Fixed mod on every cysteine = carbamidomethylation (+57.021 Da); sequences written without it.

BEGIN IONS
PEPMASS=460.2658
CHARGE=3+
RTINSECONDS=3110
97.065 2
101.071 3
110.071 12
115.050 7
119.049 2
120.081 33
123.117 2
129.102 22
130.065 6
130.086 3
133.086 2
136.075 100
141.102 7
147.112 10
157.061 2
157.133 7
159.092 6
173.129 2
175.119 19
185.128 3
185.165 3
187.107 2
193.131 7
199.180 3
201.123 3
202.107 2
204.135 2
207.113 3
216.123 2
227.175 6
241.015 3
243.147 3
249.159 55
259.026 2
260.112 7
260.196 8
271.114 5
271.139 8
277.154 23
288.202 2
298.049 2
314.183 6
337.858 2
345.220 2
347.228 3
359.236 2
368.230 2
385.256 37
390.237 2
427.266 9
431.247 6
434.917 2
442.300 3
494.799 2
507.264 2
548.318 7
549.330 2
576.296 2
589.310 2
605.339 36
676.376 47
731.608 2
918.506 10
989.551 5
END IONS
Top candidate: YLLAK[GG]AGYPLR
Confidence: almost certain, 99%
Modifications: a diglycine remnant of ubiquitin on K5
Mass error: -0.9 ppm
Share of listed intensity explained: 65%
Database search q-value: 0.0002
From protein: Protein ITPRID2 (Itprid2, Q922B9)
Neutral mass: 1377.776 Da
Residues the ladder does not order: Y1-L2
Matched peaks:
175.12 → y1
288.20 → y2
385.26 → y3
193.13 → y3^2
548.32 → y4
605.34 → y5
676.38 → y6
918.51 → y7
989.55 → y8
277.15 → b2
390.24 → b3
368.23 → y3-NH3
249.16 → a2
157.13 → int(LA-CO)
185.13 → int(LA)
199.18 → int(LL-CO)
227.18 → int(LL)
314.18 → int(AK[GG])
427.27 → int(LAK[GG])
136.08 → imm(Y)

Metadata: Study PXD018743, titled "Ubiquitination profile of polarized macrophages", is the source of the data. Organism(s): Mus musculus. Digest: trypsin. The instrument in this experiment was Q Exactive; ions were fragmented by HCD.